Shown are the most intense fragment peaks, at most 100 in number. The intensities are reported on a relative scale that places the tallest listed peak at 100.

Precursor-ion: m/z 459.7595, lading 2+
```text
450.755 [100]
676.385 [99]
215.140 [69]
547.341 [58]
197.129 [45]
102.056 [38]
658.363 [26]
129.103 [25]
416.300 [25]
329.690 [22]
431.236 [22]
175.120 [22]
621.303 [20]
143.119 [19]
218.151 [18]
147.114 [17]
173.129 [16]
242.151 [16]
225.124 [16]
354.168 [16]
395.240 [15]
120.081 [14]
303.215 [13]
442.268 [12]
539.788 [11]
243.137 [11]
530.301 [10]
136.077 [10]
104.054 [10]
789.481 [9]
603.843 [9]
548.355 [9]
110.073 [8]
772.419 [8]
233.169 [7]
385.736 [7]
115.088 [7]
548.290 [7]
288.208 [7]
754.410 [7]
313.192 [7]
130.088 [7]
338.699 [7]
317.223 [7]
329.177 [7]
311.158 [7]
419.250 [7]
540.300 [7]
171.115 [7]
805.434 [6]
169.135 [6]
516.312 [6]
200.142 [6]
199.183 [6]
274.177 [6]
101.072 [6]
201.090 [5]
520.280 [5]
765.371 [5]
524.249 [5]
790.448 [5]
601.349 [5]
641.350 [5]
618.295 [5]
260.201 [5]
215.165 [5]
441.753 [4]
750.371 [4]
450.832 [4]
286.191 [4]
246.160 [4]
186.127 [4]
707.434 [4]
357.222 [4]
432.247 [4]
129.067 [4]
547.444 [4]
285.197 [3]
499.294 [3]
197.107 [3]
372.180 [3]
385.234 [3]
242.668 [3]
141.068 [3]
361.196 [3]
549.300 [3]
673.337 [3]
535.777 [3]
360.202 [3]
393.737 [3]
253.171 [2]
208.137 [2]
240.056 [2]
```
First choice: ELEMLRK [90%]
Monoisotopic mass: 917.5004 Da; Precursor mass error: +4.4 ppm; Bonds covered: 6 of 6; Neutral mass: 917.504 Da
Ion assignments: a1 = 102.06; immonium M = 104.05; y1-H2O = 129.10; y1-NH3 = 130.09; y1 = 147.11; a2 = 215.14; b2-H2O = 225.12; b2 = 243.14; y4++ = 274.18; y2-NH3 = 286.19; y2 = 303.22; y5-H2O++ = 329.69; y5++ = 338.70; b3-H2O = 354.17; b3 = 372.18; y6++ = 395.24; y3 = 416.30; p-H2O++ = 450.76; y4 = 547.34; y5-H2O = 658.36; y5 = 676.39; b6-H2O = 754.41; b6 = 772.42; y6 = 789.48

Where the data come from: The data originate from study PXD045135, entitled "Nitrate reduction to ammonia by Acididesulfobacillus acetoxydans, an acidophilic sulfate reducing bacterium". The sample is from Acididesulfobacillus acetoxydans. Experimental condition: strain: DSM 29876; material: cells; medium: anoxic basal medium with glycerol and yeast extract; time: mid-exponential phase; treatment: sulfate as electron acceptor (20 mM sulfate). The digesting enzyme was trypsin. The peptide ions were fragmented by HCD; the mass spectrometer was Orbitrap Exploris 480.